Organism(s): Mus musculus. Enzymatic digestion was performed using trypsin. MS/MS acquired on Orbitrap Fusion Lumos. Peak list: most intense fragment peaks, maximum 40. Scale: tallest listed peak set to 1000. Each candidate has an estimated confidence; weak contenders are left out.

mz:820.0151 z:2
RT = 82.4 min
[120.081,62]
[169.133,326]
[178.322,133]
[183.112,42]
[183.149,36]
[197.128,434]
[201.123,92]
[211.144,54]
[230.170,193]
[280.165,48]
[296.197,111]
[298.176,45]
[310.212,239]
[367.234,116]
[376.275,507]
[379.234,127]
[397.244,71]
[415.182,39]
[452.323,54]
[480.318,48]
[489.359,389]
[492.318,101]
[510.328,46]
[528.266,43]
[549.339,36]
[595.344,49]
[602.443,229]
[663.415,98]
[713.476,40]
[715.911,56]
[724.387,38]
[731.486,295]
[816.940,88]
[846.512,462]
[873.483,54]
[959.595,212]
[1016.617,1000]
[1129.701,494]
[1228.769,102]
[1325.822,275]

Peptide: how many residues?
It has 13 residues.

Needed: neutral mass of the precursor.
It comes to 1638.016 Da, via (m/z − 1.00728) × 2.

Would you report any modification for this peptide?
Yes. Modification(s): a TMT 6/10/11-plex tag on K13.

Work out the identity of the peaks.
mz,ion
376.275,y1 +K(+229.16)
489.359,y2 +L
602.443,y3 +L
731.486,y4 +E
846.512,y5 +D
959.595,y6 +L
1016.617,y7 +G
1129.701,y8 +I
1228.769,y9 +V
1325.822,y10 +P
663.415,y10^2+
201.123,b2 +IS
510.328,b5 +LPV
713.476,y4-H2O
183.112,b2-H2O
296.197,b3-H2O
492.318,b5-H2O
169.133,PV-CO internal
183.149,LP-CO internal
197.128,PV internal
211.144,LP internal
280.165,SLP-H2O internal
298.176,SLP internal
310.212,LPV internal
367.234,PVIG internal
397.244,SLPV internal
415.182,GLDE internal
480.318,PVIGL internal
595.344,PVIGLD internal
230.170,cleaved tag

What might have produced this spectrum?
ISLPVIGLDELLK(+229.16) (99%)